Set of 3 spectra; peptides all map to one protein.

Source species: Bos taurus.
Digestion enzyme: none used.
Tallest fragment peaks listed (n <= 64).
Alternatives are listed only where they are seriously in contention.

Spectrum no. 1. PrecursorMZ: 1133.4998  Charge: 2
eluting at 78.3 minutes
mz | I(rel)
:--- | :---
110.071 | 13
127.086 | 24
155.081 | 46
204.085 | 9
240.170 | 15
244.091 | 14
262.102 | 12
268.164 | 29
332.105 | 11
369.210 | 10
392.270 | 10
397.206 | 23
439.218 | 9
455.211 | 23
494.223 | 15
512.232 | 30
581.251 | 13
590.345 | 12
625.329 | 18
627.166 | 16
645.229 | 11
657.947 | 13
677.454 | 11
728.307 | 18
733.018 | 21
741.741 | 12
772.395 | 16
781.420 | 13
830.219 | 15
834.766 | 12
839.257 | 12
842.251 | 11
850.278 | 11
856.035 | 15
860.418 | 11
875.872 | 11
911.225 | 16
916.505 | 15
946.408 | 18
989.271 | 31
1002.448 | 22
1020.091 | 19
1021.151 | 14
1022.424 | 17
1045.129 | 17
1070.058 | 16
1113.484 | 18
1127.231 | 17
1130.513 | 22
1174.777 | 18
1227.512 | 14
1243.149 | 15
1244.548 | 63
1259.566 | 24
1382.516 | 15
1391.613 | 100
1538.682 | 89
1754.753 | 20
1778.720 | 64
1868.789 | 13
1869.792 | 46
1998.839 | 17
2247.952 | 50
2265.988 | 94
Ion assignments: 262.102 is y2 +EN; 625.329 is y5 +HLL; 772.395 is y6 +F; 1002.448 is y8 +DD; 1130.513 is y9 +Q; 1244.548 is y10 +N; 1391.613 is y11 +F; 1538.682 is y12 +F; 1754.753 is y14 +SE; 1869.792 is y15 +D; 1998.839 is y16 +E; 155.081 is b2 +GP; 268.164 is b3 +L; 397.206 is b4 +E; 512.232 is b5 +D; 728.307 is b7 +SE; 1778.720 is b15; 946.408 is b16++ +L; 244.091 is y2-H2O; 1113.484 is y9-NH3; 1227.512 is y10-NH3; 494.223 is b5-H2O; 581.251 is b6-H2O; 127.086 is a2; 240.170 is a3; 369.210 is a4; 2265.988 is parent; 332.105 is int EDS; 455.211 is int PLED; 110.071 is imm(H)
Proposed sequence: GPLEDSEFFNQDDFHLLEN (confidence 99%)

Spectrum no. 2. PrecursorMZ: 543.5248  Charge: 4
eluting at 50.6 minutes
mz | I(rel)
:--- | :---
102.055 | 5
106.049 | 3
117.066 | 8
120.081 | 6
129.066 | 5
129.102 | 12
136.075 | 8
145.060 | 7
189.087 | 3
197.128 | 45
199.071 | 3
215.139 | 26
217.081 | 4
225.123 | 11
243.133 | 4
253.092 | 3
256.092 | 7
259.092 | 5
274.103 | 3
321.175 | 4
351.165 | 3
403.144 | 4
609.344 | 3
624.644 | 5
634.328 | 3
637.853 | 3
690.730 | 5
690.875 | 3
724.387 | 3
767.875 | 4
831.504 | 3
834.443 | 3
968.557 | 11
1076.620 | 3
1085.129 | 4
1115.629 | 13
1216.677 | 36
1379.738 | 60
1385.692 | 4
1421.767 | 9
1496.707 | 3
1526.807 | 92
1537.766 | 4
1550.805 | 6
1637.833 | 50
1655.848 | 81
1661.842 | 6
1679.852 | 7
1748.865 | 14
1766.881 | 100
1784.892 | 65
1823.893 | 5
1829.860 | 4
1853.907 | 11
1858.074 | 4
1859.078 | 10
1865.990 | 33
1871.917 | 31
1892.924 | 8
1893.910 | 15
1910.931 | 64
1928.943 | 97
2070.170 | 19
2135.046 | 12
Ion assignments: 106.049 is y1 +S; 321.175 is y3 +SK; 831.504 is y7; 968.557 is y8 +H; 1115.629 is y9 +F; 1216.677 is y10 +T; 1379.738 is y11 +Y; 1526.807 is y12 +F; 1655.848 is y13 +E; 1784.892 is y14 +E; 1871.917 is y15 +S; 624.644 is y15+++; 1928.943 is y16 +G; 243.133 is b2 +EI; 1637.833 is y13-H2O; 1766.881 is y14-H2O; 1853.907 is y15-H2O; 1910.931 is y16-H2O; 225.123 is b2-H2O; 102.055 is a1; 215.139 is a2; 117.066 is int GS-CO; 145.060 is int GS; 189.087 is int SE-CO; 199.071 is int SE-H2O; 217.081 is int SE; 256.092 is int GSE-H2O; 259.092 is int EE; 274.103 is int GSE; 403.144 is int GSEE; 120.081 is imm(F); 136.075 is imm(Y)
Proposed sequence: EIGSEEFYTFHRQLISKS (confidence 99%)

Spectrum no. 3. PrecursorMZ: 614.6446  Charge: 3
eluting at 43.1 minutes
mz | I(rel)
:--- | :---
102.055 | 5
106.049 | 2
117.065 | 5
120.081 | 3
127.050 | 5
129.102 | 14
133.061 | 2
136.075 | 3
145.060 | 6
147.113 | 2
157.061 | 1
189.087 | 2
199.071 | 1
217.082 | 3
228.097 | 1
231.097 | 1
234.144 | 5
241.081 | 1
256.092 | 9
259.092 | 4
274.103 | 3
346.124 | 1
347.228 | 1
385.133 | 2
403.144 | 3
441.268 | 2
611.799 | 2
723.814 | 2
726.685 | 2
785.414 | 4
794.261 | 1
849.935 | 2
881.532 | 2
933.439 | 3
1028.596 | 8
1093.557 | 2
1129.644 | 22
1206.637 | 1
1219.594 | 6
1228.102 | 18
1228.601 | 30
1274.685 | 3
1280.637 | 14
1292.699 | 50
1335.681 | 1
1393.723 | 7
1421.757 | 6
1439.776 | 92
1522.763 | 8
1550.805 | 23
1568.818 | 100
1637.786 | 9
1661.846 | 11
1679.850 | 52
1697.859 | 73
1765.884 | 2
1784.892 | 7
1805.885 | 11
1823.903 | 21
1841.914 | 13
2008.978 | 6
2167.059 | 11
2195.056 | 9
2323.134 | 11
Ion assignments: 147.113 is y1 +K; 234.144 is y2 +S; 347.228 is y3 +I; 881.532 is y7; 441.268 is y7++; 1028.596 is y8 +F; 1129.644 is y9 +T; 1292.699 is y10 +Y; 1439.776 is y11 +F; 1568.818 is y12 +E; 1697.859 is y13 +E; 1784.892 is y14 +S; 145.060 is b2 +GS; 274.103 is b3 +E; 403.144 is b4 +E; 129.102 is y1-H2O; 1421.757 is y11-H2O; 1550.805 is y12-H2O; 1679.850 is y13-H2O; 127.050 is b2-H2O; 256.092 is b3-H2O; 385.133 is b4-H2O; 117.065 is a2; 1841.914 is parent; 189.087 is int SE-CO; 199.071 is int SE-H2O; 217.082 is int SE; 231.097 is int EE-CO; 241.081 is int EE-H2O; 259.092 is int EE; 346.124 is int SEE; 102.055 is imm(E); 120.081 is imm(F); 136.075 is imm(Y)
Proposed sequence: GSEEFYTFHRQLISK (confidence 99%)

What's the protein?
UDP-glucose ceramide glucosyltransferase-like 1 (UGGT1, A0AAA9TE87).